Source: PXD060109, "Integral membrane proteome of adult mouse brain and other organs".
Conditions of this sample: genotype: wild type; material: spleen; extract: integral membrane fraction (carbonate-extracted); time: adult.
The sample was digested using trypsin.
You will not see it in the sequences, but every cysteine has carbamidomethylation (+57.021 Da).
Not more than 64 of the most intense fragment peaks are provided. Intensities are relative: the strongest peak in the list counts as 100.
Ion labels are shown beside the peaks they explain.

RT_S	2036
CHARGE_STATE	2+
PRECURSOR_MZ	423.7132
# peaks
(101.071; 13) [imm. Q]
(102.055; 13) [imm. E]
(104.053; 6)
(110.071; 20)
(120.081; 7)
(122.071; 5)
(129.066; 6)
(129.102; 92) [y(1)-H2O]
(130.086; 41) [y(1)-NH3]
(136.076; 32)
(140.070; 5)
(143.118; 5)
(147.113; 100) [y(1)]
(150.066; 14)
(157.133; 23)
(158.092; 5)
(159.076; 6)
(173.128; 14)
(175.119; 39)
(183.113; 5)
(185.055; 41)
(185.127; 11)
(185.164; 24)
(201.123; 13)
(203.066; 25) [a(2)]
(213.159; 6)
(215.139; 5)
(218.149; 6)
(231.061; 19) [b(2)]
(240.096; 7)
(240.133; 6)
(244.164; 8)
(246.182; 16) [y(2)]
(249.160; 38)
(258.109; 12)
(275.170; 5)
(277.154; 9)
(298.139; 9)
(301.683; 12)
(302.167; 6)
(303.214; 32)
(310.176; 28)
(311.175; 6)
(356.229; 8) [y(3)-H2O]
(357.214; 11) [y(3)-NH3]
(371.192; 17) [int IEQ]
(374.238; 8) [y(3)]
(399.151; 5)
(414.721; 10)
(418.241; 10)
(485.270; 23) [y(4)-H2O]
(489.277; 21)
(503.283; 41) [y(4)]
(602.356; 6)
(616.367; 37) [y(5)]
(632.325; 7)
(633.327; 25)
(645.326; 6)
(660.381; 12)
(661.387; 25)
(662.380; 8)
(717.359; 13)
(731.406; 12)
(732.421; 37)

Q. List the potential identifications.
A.
  DDIEQVK - 99%

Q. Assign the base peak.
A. That's y(1) at m/z 147.113, in other words the last residue (K), charge 1+.

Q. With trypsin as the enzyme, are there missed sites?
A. None.